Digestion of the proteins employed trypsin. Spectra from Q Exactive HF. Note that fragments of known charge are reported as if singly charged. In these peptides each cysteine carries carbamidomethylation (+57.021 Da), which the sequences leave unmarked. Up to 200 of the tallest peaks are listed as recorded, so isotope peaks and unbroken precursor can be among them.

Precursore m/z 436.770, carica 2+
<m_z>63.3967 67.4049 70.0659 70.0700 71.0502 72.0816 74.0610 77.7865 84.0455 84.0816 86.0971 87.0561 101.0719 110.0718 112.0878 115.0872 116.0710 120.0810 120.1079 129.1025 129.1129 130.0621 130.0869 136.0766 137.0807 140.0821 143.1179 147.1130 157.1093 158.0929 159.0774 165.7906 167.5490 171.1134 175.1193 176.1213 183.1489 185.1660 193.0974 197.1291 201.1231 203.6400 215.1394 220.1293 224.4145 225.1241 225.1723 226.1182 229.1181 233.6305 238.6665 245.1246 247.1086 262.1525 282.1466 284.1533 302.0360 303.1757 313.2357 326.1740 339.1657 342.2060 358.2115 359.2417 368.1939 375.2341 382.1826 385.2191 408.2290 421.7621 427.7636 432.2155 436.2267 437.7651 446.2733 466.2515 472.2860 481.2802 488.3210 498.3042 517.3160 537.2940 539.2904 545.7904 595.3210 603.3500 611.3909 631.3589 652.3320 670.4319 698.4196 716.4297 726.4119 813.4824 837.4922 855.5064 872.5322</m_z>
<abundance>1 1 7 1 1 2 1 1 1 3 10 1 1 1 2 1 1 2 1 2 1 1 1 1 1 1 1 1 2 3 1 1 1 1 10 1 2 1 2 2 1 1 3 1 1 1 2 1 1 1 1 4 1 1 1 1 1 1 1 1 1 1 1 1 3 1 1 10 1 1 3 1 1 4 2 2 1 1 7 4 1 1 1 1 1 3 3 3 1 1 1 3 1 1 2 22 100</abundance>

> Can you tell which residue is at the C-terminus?
R, arginine.

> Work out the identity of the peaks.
{"175.1193": "y(1)", "262.1525": "y(2)", "375.2341": "y(3)", "488.3210": "y(4)", "603.3500": "y(5)", "716.4297": "y(6)", "385.2191": "b(3)", "498.3042": "b(4)", "611.3909": "b(5)", "698.4196": "b(6)", "157.1093": "y(1)-H2O", "158.0929": "y(1)-NH3", "245.1246": "y(2)-NH3", "358.2115": "y(3)-NH3", "368.1939": "b(3)-NH3", "481.2802": "b(4)-NH3", "129.1129": "a(1)", "427.7636": "precursor-H2O 2+", "872.5322": "precursor", "86.0971": "L/I immonium", "112.0878": "R-NH3 immonium", "176.1213": "y(1) isotope"}

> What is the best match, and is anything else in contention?
- RIDIISR (99%)

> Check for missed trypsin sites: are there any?
Missed after R1; count 1.

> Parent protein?
60S ribosomal protein L32 (VDGE_05698, A0A444S7I0), residues 122 to 128; the same sequence is also encoded elsewhere (other genes: 1).